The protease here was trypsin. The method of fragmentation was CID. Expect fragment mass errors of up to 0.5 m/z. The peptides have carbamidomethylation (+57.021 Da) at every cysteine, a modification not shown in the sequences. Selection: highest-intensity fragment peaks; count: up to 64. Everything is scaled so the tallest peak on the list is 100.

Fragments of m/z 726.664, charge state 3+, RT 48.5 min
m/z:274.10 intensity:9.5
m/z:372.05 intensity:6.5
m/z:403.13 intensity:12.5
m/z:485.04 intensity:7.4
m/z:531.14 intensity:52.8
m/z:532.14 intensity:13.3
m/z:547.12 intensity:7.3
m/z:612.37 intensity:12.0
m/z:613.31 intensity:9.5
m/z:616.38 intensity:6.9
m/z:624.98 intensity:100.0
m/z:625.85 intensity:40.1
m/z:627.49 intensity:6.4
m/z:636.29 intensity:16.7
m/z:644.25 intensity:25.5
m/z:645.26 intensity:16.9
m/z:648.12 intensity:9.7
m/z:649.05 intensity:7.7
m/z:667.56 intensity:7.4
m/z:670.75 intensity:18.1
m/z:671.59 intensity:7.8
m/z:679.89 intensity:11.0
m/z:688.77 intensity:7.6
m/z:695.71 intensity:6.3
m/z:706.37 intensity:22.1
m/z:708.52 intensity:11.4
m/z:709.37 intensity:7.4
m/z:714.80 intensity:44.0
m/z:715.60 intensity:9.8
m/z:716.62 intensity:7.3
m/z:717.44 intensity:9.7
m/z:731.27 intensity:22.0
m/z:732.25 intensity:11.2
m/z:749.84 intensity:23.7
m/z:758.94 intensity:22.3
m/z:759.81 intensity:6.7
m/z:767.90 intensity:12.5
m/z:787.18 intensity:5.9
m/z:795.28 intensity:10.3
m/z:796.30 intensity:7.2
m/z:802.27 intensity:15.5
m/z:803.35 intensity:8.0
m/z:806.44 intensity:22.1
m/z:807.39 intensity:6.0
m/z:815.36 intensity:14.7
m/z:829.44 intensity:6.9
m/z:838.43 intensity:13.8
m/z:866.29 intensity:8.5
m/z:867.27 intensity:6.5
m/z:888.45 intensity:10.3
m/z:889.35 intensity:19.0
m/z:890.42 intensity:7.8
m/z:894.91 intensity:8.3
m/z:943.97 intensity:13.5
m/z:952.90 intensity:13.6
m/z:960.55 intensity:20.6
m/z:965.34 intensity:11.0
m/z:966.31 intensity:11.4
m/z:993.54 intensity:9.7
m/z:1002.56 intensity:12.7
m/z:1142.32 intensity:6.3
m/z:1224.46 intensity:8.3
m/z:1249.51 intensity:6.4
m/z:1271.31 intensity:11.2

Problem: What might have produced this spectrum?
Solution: EEMLNQHDYESASLQEVR
Match confidence: 99%
Alternative assignments: -

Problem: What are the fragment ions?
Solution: 274.10 y2, 403.13 y3, 531.14 y4, 644.25 y5, 731.27 y6, 802.27 y7, 889.35 y8, 717.44 y12++, 838.43 y14++, 894.91 y15++, 960.55 y16++, 688.77 b11++, 767.90 b13++, 888.45 b15++, 952.90 b16++, 1002.56 b17++, 829.44 y14-H2O++, 372.05 b3-H2O, 485.04 b4-H2O, 1142.32 b9-H2O, 636.29 b10-H2O++, 679.89 b11-H2O++, 758.94 b13-H2O++, 815.36 b14-H2O++, 943.97 b16-H2O++, 993.54 b17-H2O++, 532.14 y4 isotope, 732.25 y6 isotope, 803.35 y7 isotope, 890.42 y8 isotope

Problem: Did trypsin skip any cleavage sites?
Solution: Missed sites: 0.